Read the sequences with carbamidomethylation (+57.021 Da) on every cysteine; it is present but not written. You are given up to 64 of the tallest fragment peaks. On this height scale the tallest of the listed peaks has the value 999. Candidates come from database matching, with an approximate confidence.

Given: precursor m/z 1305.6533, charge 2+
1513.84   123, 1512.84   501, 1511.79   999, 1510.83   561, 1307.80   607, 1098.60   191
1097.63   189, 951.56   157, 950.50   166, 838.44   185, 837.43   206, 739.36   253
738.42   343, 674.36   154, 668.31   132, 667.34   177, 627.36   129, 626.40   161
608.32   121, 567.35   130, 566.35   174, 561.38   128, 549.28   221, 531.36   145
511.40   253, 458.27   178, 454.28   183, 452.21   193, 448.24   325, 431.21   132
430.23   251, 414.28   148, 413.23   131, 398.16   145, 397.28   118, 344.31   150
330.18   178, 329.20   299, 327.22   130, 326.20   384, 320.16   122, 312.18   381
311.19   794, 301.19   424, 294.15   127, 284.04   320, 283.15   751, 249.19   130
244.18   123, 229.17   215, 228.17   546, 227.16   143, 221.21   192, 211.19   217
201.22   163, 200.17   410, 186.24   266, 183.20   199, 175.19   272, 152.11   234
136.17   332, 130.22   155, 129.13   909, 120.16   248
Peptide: NLTFNGKPIDPNAMFLVATNNYR
Confidence in the match: probable
Modifications: none; Error: -5.4 ppm; Cleavages seen: 11 of 22; Organism: Escherichia coli; Observed mass: 2609.292 Da; Residues whose order the peaks leave open: N1-L2, F4-D10, P11-M14, N21-Y22
Assigned peaks:
* 120.16 = imm. F
* 136.17 = imm. Y
* 175.19 = y1
* 200.17 = a2
* 211.19 = b2-17
* 228.17 = b2
* 301.19 = a3
* 311.19 = b3-18
* 320.16 = y2-18
* 329.20 = b3
* 452.21 = y3
* 458.27 = b4-18
* 549.28 = y4-17
* 566.35 = y4
* 667.34 = y5
* 738.42 = y6
* 837.43 = y7
* 950.50 = y8
* 1097.63 = y9
* 1510.83 = y13
* 1513.84 = b14

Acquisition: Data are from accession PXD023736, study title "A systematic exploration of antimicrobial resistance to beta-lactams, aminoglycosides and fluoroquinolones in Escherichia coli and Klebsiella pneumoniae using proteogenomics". Sample origin: Escherichia coli. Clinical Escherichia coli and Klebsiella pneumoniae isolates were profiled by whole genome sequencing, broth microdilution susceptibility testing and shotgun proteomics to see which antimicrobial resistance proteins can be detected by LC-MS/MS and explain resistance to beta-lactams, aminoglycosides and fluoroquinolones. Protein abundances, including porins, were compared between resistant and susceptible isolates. Recorded for this sample: material: cell pellet; medium: Mueller-Hinton II broth; time: overnight culture. Protein cleavage by trypsin. Instrument = Orbitrap Fusion Lumos; fragmentation = HCD. Expect fragment mass errors of up to 0.5 m/z.